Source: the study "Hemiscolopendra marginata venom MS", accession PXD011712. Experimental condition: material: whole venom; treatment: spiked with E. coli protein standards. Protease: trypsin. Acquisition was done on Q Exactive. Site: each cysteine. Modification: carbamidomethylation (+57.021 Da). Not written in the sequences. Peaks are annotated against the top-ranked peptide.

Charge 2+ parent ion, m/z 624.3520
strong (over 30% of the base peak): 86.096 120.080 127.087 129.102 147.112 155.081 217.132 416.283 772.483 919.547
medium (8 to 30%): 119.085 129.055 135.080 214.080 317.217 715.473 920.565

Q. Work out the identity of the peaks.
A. 147.11 is y1; 317.22 is y3; 416.28 is y4; 715.47 is y7; 772.48 is y8; 919.55 is y9; 129.10 is y1-H2O; 214.08 is b3-H2O; 127.09 is int(GP-CO); 155.08 is int(GP); 86.10 is imm. L/I; 120.08 is imm. F

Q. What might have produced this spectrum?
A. SSGPFGSLVVGIK
Conf.: secure

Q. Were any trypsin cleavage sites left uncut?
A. Zero missed sites.

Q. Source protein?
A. Scol-GGT (A0A646QER6), residues 538 to 550.